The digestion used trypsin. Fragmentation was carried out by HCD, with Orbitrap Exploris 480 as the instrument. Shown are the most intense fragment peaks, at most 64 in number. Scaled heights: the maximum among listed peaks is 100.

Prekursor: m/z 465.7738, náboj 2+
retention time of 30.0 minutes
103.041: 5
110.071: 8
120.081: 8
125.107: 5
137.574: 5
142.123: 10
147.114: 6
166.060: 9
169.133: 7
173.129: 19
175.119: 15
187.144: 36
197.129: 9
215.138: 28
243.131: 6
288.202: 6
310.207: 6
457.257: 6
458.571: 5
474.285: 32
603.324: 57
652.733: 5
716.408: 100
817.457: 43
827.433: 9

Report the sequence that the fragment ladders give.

Neutral mass 929.533 Da (precursor m/z 465.7738, 2+).

y ladder, read from the C-terminal end, beginning with water plus a proton (19.018):
y1 175.119: +156.101 = R
y2 288.202: +113.083 = L/I
y3 474.285: +186.083 = W
y4 603.324: +129.039 = E
y5 716.408: +113.084 = L/I
y6 817.457: +101.049 = T
MH+ - last y ion: 113.08 = L/I

Peptide matched to the spectrum: LTIEWIR, computed mass 929.533 Da. Telling L from I takes more than these masses.

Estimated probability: 99%
Peak assignments:
m/z 175.12: y1
m/z 187.14: a2
m/z 197.13: b2-H2O
m/z 215.14: b2
m/z 243.13: IE internal
m/z 288.20: y2
m/z 474.29: y3
m/z 603.32: y4
m/z 716.41: y5
m/z 817.46: y6